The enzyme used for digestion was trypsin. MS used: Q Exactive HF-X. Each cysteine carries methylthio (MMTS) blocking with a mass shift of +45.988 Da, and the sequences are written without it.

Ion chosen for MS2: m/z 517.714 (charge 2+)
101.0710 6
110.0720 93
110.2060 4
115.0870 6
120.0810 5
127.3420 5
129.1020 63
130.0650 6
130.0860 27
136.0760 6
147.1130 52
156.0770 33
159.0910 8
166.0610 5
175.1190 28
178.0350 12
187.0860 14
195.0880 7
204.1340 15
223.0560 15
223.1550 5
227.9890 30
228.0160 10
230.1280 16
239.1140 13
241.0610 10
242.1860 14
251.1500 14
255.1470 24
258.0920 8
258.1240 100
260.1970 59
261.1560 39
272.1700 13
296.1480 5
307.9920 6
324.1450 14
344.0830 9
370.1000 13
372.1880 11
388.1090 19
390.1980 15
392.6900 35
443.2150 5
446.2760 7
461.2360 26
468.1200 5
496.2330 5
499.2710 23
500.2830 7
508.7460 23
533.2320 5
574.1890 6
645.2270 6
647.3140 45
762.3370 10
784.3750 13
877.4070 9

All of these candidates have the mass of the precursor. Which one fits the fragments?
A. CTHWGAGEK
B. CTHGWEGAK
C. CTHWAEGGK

Candidate C. b and y ions matched to peaks: 8 for A, 6 for B and 12 for C.

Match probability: 0.99
Marked peaks:
258.12: WA internal
110.07: imm H
129.10: y1-H2O
147.11: y1
647.31: y6
261.16: y3
392.69: y7^2+
130.09: y1-NH3
461.24: y5
388.11: b3
230.13: WA-CO internal
204.13: y2
223.06: a2
390.20: y4
324.15: HW internal
784.38: y7
239.11: TH internal
370.10: b3-H2O
372.19: y4-H2O
159.09: imm W
645.23: b5
574.19: b4
443.22: y8^2+
296.15: HW-CO internal
496.23: THWA internal